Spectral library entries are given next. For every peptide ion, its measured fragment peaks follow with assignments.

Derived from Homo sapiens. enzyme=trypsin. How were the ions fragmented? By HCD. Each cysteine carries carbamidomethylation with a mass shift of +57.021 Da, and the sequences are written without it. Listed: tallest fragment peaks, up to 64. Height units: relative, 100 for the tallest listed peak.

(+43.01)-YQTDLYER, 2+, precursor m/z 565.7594
181.097 18
183.149 6
183.187 3
207.076 14 b1
224.102 3
241.079 5
253.090 3
259.090 4
275.102 6
292.128 23
296.097 3
304.160 12 y2
318.107 4 b2-NH3
335.135 6 b2
365.248 3
381.207 4
393.249 11
401.213 17
435.917 3
444.714 8
450.193 4 y3-NH3
453.718 14 y7-H2O²⁺
467.224 25 y3
515.279 4
518.229 4
526.734 5
534.293 4
534.775 3
535.249 6
539.723 4
542.244 6
545.361 16
545.757 3
547.284 5
547.766 4
547.981 3
548.281 9
552.805 4
556.285 4
559.270 11
580.308 40 y4
635.313 15
652.871 4
655.326 4
672.358 10
695.333 27 y5
732.427 4
752.346 4
764.355 7
778.369 5 y6-H2O
779.363 4
784.371 3
796.381 100 y6
801.394 8
834.473 4
836.488 3
889.399 8
893.393 9
906.445 13
907.417 21 y7-NH3
924.440 25 y7
930.427 3
940.555 12
970.476 5
How sure: confident